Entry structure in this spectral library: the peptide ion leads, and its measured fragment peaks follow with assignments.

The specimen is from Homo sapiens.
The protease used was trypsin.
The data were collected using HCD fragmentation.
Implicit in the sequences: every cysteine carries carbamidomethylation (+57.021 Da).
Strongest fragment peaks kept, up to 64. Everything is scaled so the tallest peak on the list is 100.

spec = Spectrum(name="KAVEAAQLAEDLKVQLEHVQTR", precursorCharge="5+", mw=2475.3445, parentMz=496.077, peak_mz=[101.072, 102.056, 110.072, 120.081, 129.066, 129.103, 130.065, 133.086, 136.076, 147.113, 155.082, 155.118, 157.134, 173.092, 175.119, 178.054, 183.149, 185.129, 187.144, 193.097, 197.128, 201.087, 201.124, 210.025, 215.139, 228.134, 229.118, 242.186, 245.076, 299.208, 300.156, 316.114, 320.680, 404.226, 410.242, 428.250, 481.278, 499.289, 503.294, 521.789, 526.286, 532.290, 555.307, 555.967, 556.302, 570.323, 587.352, 619.353, 625.831, 640.353, 675.893, 676.395, 698.382, 733.408, 769.396, 775.471, 797.931, 798.426, 833.447, 882.481, 905.504, 1010.539, 1042.569, 1109.608], rel_int=[28, 25, 39, 32, 9, 100, 9, 8, 30, 9, 10, 10, 21, 24, 26, 12, 8, 12, 22, 30, 19, 19, 17, 8, 8, 13, 8, 9, 10, 8, 8, 19, 16, 23, 10, 9, 11, 43, 30, 8, 9, 9, 23, 13, 16, 29, 13, 24, 9, 37, 9, 9, 20, 12, 22, 14, 8, 9, 10, 18, 10, 19, 9, 22], ion=["imm(Q)", "imm(E)", "imm(H)", "", "", "", "", "", "", "", "", "", "internal LA-CO", "internal EA-CO", "y_1", "", "", "internal LA", "", "", "", "internal EA", "internal VE-CO", "", "", "internal VQ", "internal VE", "internal LK", "internal ED", "b_3", "internal AVE", "internal AED", "y_5^2", "y_3", "b_4-H2O", "b_4", "b_5-H2O", "b_5", "y_4", "", "", "", "y_9^2", "y_14^3", "y_14^3 13C", "b_6", "", "y_10^2", "", "y_5", "y_11^2", "y_11^2 13C", "b_7", "y_12^2", "y_6", "", "", "", "y_14^2", "y_7", "", "y_8", "", "y_9"])
Estimated probability: 0.99

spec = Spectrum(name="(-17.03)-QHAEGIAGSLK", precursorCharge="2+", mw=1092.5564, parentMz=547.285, peak_mz=[147.113, 159.113, 167.093, 173.128, 175.119, 195.076, 201.123, 215.138, 221.103, 223.155, 244.165, 249.097, 251.150, 260.197, 266.150, 273.132, 280.176, 308.170, 320.135, 329.673, 338.185, 346.224, 364.233, 404.252, 421.180, 434.225, 449.177, 461.226, 475.288, 476.284, 493.780, 495.274, 506.199, 522.766, 523.798, 531.288, 538.280, 545.257, 550.296, 563.597, 567.361, 588.375, 591.284, 619.281, 620.297, 645.389, 676.376, 678.353, 679.348, 690.321, 723.365, 733.383, 747.384, 756.425, 774.434, 777.427, 784.453, 795.473, 816.363, 845.475, 846.468, 860.473, 886.480, 959.554], rel_int=[37, 11, 23, 15, 24, 38, 12, 6, 48, 21, 29, 95, 33, 20, 11, 19, 12, 12, 43, 14, 10, 12, 6, 19, 6, 12, 24, 11, 34, 9, 11, 24, 28, 11, 6, 16, 21, 11, 11, 22, 10, 6, 18, 20, 21, 38, 6, 13, 13, 11, 6, 27, 24, 6, 37, 6, 14, 27, 6, 58, 100, 14, 6, 27], ion=["y_1", "", "", "internal SL-CO", "", "", "internal SL", "", "a_2", "", "", "b_2", "", "y_2", "", "", "", "", "b_3", "", "", "", "", "y_4", "a_4", "", "b_4", "", "y_5", "", "", "", "b_5", "", "", "", "precursor-H2O^2", "", "", "", "", "y_6", "a_6", "b_6", "", "y_7", "", "", "", "b_7", "", "", "", "y_8-H2O", "y_8", "", "", "", "b_9-H2O", "y_9", "", "", "", ""])
Estimated probability: 0.99

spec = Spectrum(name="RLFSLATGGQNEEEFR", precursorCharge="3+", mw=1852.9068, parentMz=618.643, peak_mz=[129.102, 133.086, 136.076, 155.070, 155.081, 159.077, 171.113, 175.119, 177.112, 186.087, 199.108, 199.181, 215.139, 216.098, 239.149, 243.109, 249.160, 305.160, 322.187, 361.244, 386.229, 395.235, 400.743, 414.740, 417.261, 443.251, 451.231, 451.764, 467.205, 486.284, 504.293, 526.803, 562.264, 580.272, 587.327, 589.382, 607.299, 629.277, 660.419, 688.414, 691.306, 709.315, 742.362, 745.434, 761.467, 771.452, 789.462, 806.331, 823.358, 836.454, 846.484, 887.366, 903.505, 934.388, 951.417, 965.496, 991.412, 1000.448, 1008.439, 1031.562, 1036.532, 1048.430, 1065.460, 1166.508], rel_int=[10, 30, 15, 17, 12, 9, 23, 20, 15, 9, 20, 8, 8, 8, 8, 10, 12, 9, 39, 10, 14, 8, 15, 18, 10, 11, 28, 10, 8, 10, 29, 8, 8, 52, 59, 19, 8, 11, 20, 100, 15, 43, 13, 8, 12, 8, 38, 15, 77, 11, 23, 11, 21, 11, 12, 12, 13, 13, 22, 15, 23, 10, 37, 17], ion=["", "", "", "", "", "internal TG", "", "y_1", "", "internal GQ", "", "", "", "internal TGG", "", "internal QN", "", "y_2-NH3", "y_2", "", "b_7-H2O^2", "b_7^2", "", "b_8-H2O^2", "b_3", "b_9-H2O^2", "y_3", "", "y_7-H2O^2", "b_4-H2O", "b_4", "", "y_4-H2O", "y_4", "", "", "", "", "a_6", "b_6", "y_5-H2O", "y_5", "", "", "a_7", "b_7-H2O", "b_7", "y_6-NH3", "y_6", "", "b_8", "", "b_9", "y_7-NH3", "y_7", "", "y_8-NH3", "", "y_8", "b_10", "", "y_9-NH3", "y_9", "y_10"])
Estimated probability: 0.99

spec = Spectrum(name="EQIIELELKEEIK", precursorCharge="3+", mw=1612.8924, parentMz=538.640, peak_mz=[120.081, 129.066, 129.102, 130.086, 136.076, 143.118, 147.076, 147.113, 173.128, 175.119, 185.165, 195.076, 197.128, 199.180, 201.123, 212.103, 215.139, 223.073, 225.123, 227.175, 240.098, 241.082, 243.134, 258.108, 260.197, 299.061, 301.058, 308.160, 325.187, 353.182, 356.218, 372.175, 380.234, 381.234, 417.034, 421.246, 435.751, 485.262, 487.290, 500.273, 501.299, 517.309, 518.281, 529.818, 556.813, 565.819, 596.319, 622.360, 646.376, 651.346, 678.902, 724.391, 742.400, 759.460, 839.462, 871.434, 877.488, 888.504, 902.989, 984.526, 1001.588, 1097.606, 1112.621, 1130.630], rel_int=[33, 49, 36, 21, 21, 10, 14, 33, 18, 11, 13, 12, 16, 57, 13, 24, 41, 10, 10, 31, 82, 13, 46, 27, 53, 27, 26, 13, 31, 39, 22, 10, 10, 13, 17, 8, 12, 9, 12, 13, 47, 11, 16, 26, 52, 90, 9, 100, 27, 12, 48, 10, 14, 36, 10, 9, 12, 36, 9, 17, 40, 10, 9, 30], ion=["", "", "y_1-H2O", "y_1-NH3", "", "", "", "y_1", "", "", "", "", "", "internal II-CO", "", "", "internal IE-CO", "", "internal IE-H2O", "internal II", "b_2-H2O", "b_2-NH3", "internal IE", "b_2", "y_2", "", "", "", "", "b_3-H2O", "internal IIE", "internal ELE", "y_6^2", "", "", "", "y_7-H2O^2", "internal IELE", "", "y_4-H2O", "y_8^2", "", "y_4", "", "y_9-H2O^2", "y_9^2", "", "y_10^2", "y_5", "", "y_11^2", "", "", "y_6", "", "", "", "y_7", "", "", "y_8", "", "y_9-H2O", "y_9"])
Estimated probability: 0.99